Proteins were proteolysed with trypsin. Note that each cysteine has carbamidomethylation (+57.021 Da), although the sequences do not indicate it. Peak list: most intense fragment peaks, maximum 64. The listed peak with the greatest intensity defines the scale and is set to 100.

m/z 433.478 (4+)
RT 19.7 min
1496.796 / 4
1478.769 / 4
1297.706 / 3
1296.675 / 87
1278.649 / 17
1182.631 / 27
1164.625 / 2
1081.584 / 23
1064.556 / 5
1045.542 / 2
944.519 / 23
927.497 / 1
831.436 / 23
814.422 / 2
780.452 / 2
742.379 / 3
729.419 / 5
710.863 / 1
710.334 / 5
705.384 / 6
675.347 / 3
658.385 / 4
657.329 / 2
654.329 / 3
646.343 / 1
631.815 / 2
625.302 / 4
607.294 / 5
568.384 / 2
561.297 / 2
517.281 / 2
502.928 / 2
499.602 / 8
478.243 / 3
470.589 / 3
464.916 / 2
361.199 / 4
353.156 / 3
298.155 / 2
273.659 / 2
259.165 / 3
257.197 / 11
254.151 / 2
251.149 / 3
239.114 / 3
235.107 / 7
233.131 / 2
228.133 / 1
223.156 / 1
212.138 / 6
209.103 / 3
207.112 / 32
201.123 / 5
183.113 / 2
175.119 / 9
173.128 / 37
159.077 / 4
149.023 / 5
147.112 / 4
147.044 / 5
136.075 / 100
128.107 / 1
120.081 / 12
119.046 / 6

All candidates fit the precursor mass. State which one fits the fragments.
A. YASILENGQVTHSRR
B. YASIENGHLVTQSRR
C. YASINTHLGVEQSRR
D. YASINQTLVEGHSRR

C, peptide YASINTHLGVEQSRR. Per candidate, the matched b and y ions number 8 for A, 9 for B, 15 for C and 9 for D.

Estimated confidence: 99%
Annotated peaks: imm Y (136.075) | internal-AS (159.077) | internal-SI-CO (173.128) | y1 (175.119) | internal-SI-H2O (183.113) | internal-SI (201.123) | a2 (207.112) | internal-HL-CO (223.156) | internal-IN (228.133) | b2 (235.107) | internal-TH (239.114) | internal-HL (251.149) | y4++ (273.659) | internal-NTH (353.156) | y9+++ (361.199) | y12+++ (470.589) | y13+++ (499.602) | b12++ (657.329) | y5 (675.347) | y12++ (705.384) | y7-NH3 (814.422) | y7 (831.436) | y8-NH3 (927.497) | y8 (944.519) | y9-NH3 (1064.556) | y9 (1081.584) | y10-H2O (1164.625) | y10 (1182.631) | y11 (1296.675) | y13-H2O (1478.769) | y13 (1496.796)